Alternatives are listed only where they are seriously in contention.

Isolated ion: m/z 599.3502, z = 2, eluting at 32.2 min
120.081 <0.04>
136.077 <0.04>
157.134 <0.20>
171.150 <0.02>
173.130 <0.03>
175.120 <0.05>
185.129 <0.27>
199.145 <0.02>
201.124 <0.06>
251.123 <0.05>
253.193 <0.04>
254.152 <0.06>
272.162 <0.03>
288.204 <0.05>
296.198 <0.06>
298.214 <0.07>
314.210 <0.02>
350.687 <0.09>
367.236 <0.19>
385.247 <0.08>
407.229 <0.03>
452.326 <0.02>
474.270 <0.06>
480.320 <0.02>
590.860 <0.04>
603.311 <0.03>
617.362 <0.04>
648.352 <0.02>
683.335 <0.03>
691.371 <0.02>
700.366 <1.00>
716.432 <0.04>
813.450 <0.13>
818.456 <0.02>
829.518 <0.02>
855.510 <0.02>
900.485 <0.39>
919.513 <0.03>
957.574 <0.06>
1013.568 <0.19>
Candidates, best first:
  ALLSLPEGELR (high, 99%)
Molecular formula: C53H92N14O17 | Monoisotopic mass: 1196.6765 Da | Error: +7.8 ppm | Intensity explained: 83% | Protein match: Chromosome partitioning protein ParB (C3Y92_00075, A0A4P6HF54) | Location: 191-201
Fragment matches:
a(2): 157.13
internal LS-CO: 173.13
y(1): 175.12
b(2): 185.13
internal LS: 201.12
y(2): 288.20
internal LLS-H2O: 296.20
b(3): 298.21
internal LLS: 314.21
y(6)++: 350.69
b(4)-H2O: 367.24
b(4): 385.25
y(7)++: 407.23
y(4): 474.27
b(5)-H2O: 480.32
y(5): 603.31
y(6)-NH3: 683.34
y(6): 700.37
y(7): 813.45
y(8): 900.49
y(9): 1013.57
Probable co-eluting peptide: QLGALVVTELR (2+), giving y(5) 617.36, y(6) 716.43, y(7) 829.52, y(9) 957.57

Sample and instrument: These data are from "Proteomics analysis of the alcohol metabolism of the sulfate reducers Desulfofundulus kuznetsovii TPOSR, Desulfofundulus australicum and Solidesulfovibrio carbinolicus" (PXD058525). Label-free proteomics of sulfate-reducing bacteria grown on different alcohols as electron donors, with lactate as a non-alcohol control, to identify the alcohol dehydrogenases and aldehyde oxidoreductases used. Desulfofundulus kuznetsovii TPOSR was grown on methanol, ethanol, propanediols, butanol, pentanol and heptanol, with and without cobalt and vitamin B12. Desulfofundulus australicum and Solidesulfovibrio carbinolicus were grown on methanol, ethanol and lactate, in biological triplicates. Sample conditions: material: cells; genotype: wild type; treatment: electron donor: methanol; dose: 20 mM; medium: sulfate basal medium with cobalt and vitamin B12; time: mid-exponential phase. The digestion used trypsin. Measured on Orbitrap Exploris 480 (HCD).